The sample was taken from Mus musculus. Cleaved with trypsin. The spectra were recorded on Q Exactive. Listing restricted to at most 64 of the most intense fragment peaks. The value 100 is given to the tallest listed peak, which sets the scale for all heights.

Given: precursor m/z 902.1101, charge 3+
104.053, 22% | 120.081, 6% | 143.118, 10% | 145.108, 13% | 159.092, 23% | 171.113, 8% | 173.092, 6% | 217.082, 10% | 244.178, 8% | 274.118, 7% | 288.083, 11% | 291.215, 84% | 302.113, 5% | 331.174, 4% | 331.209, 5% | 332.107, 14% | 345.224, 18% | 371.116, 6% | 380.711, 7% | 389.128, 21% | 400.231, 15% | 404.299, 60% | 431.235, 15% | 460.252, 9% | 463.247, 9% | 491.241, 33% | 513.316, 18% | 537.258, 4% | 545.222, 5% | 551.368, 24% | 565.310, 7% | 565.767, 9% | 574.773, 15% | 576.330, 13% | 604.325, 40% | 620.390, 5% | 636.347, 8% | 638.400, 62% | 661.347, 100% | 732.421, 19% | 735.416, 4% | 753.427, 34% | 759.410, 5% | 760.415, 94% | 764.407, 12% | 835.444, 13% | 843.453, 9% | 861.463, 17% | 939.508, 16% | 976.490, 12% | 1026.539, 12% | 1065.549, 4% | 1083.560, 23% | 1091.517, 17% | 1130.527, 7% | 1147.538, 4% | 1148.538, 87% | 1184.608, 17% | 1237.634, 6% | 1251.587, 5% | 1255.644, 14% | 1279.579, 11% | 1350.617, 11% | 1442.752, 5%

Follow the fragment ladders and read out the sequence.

A precursor at m/z 902.1101 with charge 3+ means a neutral mass of 2703.308 Da.

With water plus a proton (19.018) as the starting point, the y ladder from the C-terminus reads:
y1 291.215: +272.197 = K(+144.10)
y2 404.299: +113.084 = L/I
y3 551.368: +147.069 = F
y4 638.400: +87.032 = S
y5 753.427: +115.027 = D
y6 939.508: +186.081 = W
y7 1026.539: +87.031 = S
y8 1083.560: +57.021 = G
y9 1184.608: +101.048 = T
y10 1255.644: +71.036 = A
End of the y ladder to MH+: 1448.67 = an open gap

For the b series, read from the N-terminus and start from a proton (1.007):
b1 244.178: +243.171 = V with the terminal +144.10
b2 331.209: +87.031 = S
b3 491.241: +160.032 = C(+57.02)
b4 604.325: +113.084 = L/I
b5 661.347: +57.022 = G
b6 760.415: +99.068 = V
b7 861.463: +101.048 = T
b8 976.490: +115.027 = D
b9 1091.517: +115.027 = D
b10 1148.538: +57.021 = G
b11 1279.579: +131.041 = M
b12 1350.617: +71.038 = A

Joining the ladders at b 1350.617 and y 1255.644: 99.06 = V

Match = (itraq4)-VSC(cam)LGVTDDGMAVATGSWDSFLK(itraq4), mass (calc.) = 2703.313 Da. The mass differences alone cannot distinguish L from I.

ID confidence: 99%
Explained peaks: {"imm M": 104.05, "imm F": 120.08, "int. LG-CO": 143.12, "cleaved tag": 145.11, "imm W": 159.09, "int. LG": 171.11, "int. AT": 173.09, "int. TD": 217.08, "b1": 244.18, "int. SW": 274.12, "int. DDG": 288.08, "y1": 291.22, "int. WD": 302.11, "b2": 331.21, "int. TDD": 332.11, "int. TDDG": 389.13, "y2": 404.30, "a3": 463.25, "b3": 491.24, "y3": 551.37, "a4": 576.33, "b4": 604.33, "y4-H2O": 620.39, "y4": 638.40, "b5": 661.35, "a6": 732.42, "y5-H2O": 735.42, "y5": 753.43, "b6": 760.42, "b7-H2O": 843.45, "b7": 861.46, "y6": 939.51, "b8": 976.49, "y7": 1026.54, "y8-H2O": 1065.55, "y8": 1083.56, "b9": 1091.52, "b10-H2O": 1130.53, "b10": 1148.54, "y9": 1184.61, "y10-H2O": 1237.63, "a11": 1251.59, "y10": 1255.64, "b11": 1279.58, "b12": 1350.62}